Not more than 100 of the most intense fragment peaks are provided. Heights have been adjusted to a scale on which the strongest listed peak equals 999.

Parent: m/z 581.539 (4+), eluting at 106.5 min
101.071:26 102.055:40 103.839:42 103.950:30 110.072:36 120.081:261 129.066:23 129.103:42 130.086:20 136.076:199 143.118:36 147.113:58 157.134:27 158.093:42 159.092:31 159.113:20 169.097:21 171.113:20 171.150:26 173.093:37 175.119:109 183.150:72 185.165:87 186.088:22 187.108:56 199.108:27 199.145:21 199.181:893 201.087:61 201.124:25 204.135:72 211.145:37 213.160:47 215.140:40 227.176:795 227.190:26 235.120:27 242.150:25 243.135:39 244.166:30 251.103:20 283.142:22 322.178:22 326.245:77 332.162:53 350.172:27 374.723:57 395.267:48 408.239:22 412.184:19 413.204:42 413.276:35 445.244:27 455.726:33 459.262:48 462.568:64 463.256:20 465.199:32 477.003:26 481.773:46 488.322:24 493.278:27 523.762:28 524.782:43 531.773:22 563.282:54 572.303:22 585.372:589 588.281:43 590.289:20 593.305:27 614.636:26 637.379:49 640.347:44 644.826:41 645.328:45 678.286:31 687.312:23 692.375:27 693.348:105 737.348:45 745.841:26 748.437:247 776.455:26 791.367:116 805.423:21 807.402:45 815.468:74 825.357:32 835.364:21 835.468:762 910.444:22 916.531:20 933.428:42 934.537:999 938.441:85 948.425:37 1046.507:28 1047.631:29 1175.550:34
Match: INDRYEFPLQ(+0.98)LDLDRDDGK [0.45]; or INDRYEFPIQ(+0.98)LDLDRDDGK [0.45]
The I/L forms fit the peaks equally well.
Precursor neutral mass: 2322.127 Da
Peak assignments (first sequence):
- imm F, 120.081
- imm Y, 136.076
- b6, 791.367
- y12 2+, 693.348
- b7, 938.441
- y2, 204.135
- y12 3+, 462.568
- y1, 147.113
- y2-NH3, 187.108
- y18 3+, 737.348
- y11 2+ isotope, 645.328
- y10 2+, 588.281
- y8, 933.428
- y1-H2O, 129.103
- y11 2+, 644.826
- imm E, 102.055
- y10, 1175.550
- y9 2+, 523.762
- y9, 1046.507
- y6-H2O, 687.312
- a7, 910.444
- y1-NH3, 130.086
- y5, 590.289

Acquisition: Protease: trypsin. The mass spectrometer used was Orbitrap Exploris 240, with HCD as the fragmentation method.